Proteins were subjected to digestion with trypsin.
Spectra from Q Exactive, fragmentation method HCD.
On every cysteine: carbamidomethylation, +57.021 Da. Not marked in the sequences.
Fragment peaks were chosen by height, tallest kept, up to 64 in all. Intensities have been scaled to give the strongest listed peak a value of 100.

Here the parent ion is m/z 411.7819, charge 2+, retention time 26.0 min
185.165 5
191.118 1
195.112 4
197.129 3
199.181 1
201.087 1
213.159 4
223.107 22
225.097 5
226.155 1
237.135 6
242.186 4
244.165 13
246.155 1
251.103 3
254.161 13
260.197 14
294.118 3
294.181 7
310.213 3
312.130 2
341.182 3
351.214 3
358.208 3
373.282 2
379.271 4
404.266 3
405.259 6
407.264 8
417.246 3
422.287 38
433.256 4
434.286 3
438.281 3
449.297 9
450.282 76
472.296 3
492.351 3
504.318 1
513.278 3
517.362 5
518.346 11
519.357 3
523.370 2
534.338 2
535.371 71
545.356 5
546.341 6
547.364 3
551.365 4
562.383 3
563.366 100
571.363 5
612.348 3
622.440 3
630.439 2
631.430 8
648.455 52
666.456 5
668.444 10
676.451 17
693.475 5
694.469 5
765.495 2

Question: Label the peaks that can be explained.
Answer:
| m/z | ion |
|---|---|
| 260.197 | y2 |
| 373.282 | y3 |
| 666.456 | y6 |
| 254.161 | b2 |
| 351.214 | b3 |
| 450.282 | b4 |
| 563.366 | b5 |
| 676.451 | b6 |
| 242.186 | y2-H2O |
| 237.135 | b2-NH3 |
| 433.256 | b4-NH3 |
| 545.356 | b5-H2O |
| 546.341 | b5-NH3 |
| 422.287 | a4 |
| 535.371 | a5 |
| 648.455 | a6 |
| 294.181 | int PPV |
| 310.213 | int PVL |
| 407.264 | int PPVL |

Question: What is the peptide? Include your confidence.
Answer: RPPVLLK [99%]